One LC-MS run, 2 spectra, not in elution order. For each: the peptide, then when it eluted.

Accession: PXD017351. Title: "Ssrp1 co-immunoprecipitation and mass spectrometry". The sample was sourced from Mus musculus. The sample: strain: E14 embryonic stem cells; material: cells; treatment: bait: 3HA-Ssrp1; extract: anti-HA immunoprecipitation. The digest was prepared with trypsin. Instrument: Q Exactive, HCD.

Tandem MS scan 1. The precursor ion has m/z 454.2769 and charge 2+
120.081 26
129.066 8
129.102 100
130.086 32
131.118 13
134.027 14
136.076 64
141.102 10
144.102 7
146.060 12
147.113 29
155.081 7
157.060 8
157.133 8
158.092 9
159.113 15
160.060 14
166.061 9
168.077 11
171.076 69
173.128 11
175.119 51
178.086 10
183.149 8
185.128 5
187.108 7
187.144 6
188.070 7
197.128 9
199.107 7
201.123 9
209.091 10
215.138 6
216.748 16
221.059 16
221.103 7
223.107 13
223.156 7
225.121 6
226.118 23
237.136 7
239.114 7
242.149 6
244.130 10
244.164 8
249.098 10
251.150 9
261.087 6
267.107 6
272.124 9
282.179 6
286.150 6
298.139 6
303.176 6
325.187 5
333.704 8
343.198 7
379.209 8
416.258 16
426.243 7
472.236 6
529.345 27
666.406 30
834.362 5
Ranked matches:
1. LQHLIQR	very likely
Labelled peaks:
- 158.092: y1-NH3
- 175.119: y1
- 225.121: b2-NH3
- 242.149: b2
- 286.150: y2-NH3
- 303.176: y2
- 325.187: y5-NH3++
- 333.704: y5++
- 379.209: b3
- 416.258: y3
- 529.345: y4
- 666.406: y5
tR = 13.9 min

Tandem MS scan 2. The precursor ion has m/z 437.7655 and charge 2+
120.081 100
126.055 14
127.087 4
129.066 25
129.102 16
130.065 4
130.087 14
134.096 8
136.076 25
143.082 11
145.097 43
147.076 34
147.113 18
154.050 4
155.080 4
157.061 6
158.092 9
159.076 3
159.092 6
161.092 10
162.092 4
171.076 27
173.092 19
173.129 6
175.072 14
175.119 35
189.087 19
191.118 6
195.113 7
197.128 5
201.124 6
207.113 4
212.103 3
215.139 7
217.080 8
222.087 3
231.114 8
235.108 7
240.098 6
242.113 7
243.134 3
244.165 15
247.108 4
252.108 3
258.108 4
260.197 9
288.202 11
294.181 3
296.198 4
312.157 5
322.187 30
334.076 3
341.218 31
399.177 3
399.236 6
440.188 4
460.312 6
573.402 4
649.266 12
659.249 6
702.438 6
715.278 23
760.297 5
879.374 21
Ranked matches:
1. TAEISLLK	near certain
Labelled peaks:
- 129.102: y1-H2O
- 130.087: y1-NH3
- 145.097: a2
- 147.113: y1
- 155.080: b2-H2O
- 173.092: b2
- 260.197: y2
- 460.312: y4
- 573.402: y5
- 702.438: y6
tR = 21.5 min